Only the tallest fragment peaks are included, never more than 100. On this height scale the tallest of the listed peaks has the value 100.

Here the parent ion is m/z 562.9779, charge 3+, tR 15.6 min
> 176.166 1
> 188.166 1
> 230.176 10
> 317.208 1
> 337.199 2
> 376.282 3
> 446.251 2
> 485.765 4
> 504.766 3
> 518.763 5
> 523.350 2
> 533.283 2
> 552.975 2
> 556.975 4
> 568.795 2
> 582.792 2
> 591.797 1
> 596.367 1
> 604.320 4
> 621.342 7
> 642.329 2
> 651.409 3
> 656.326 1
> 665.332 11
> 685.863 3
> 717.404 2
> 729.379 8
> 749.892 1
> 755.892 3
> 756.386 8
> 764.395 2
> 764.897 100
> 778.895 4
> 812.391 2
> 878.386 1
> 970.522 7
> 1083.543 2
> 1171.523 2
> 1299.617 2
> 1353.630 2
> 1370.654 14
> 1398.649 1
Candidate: [TMT6plex]-SESAIPAEQFK[TMT6plex] plus a sodium ion in place of a proton (+21.982 Da), site not determined
Assignment confidence: 0.90
Also possible: -
Protein: Small ribosomal subunit protein bS1 (rpsA, P0AG69)
Observed mass: 1685.912 Da
Peak identities:
970.522 → y6
621.342 → y9 2+
604.320 → b4
556.975 → precursor-H2O 3+
485.765 → y6 2+
376.282 → y1
685.863 → y10 2+
651.409 → y3
446.251 → b2
717.404 → b5
523.350 → y2
533.283 → b3
317.208 → b1

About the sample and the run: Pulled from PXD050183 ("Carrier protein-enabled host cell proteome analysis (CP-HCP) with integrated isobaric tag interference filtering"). The sample was taken from Escherichia coli. DH5-alpha E. coli grown in LB, lysed, trypsin-digested, TMT-labelled and multiplexed with varying carrier proteome and BSA; analysed on Orbitrap Fusion by data-dependent MS2 or SPS-MS3 with real-time search. Conditions of this sample: strain: DH5-alpha; material: cell lysate digest; medium: LB broth. Proteins were subjected to digestion with trypsin. Recorded with HCD fragmentation (instrument: Orbitrap Fusion).